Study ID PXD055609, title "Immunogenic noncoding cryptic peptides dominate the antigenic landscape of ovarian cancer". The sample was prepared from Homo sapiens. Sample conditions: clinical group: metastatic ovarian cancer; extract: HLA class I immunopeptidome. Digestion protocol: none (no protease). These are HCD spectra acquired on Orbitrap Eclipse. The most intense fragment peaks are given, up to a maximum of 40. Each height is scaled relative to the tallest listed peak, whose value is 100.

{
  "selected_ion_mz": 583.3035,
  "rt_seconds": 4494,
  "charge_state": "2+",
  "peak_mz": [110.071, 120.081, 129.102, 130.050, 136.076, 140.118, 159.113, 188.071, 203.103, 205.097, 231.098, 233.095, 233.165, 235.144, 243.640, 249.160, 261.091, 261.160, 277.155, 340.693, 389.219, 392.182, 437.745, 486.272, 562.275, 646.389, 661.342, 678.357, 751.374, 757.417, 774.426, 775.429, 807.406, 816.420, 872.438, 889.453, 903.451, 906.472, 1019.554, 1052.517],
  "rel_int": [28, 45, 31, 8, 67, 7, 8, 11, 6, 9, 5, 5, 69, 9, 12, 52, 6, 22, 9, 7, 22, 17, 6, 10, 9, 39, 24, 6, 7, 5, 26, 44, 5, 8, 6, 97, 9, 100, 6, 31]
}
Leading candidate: IYDIVRNSW
ID confidence: 99%
Modifications: none
Error: -0.3 ppm
Explained intensity: 39%
Backbone bonds with an ion: 7 of 8
Organism: Homo sapiens
Measured neutral mass: 1164.592 Da
Identified fragments:
205.097 y1
562.275 y4
661.342 y5
774.426 y6
889.453 y7
1052.517 y8
277.155 b2
392.182 b3
437.745 b7(2+)
249.160 a2
136.076 Y immonium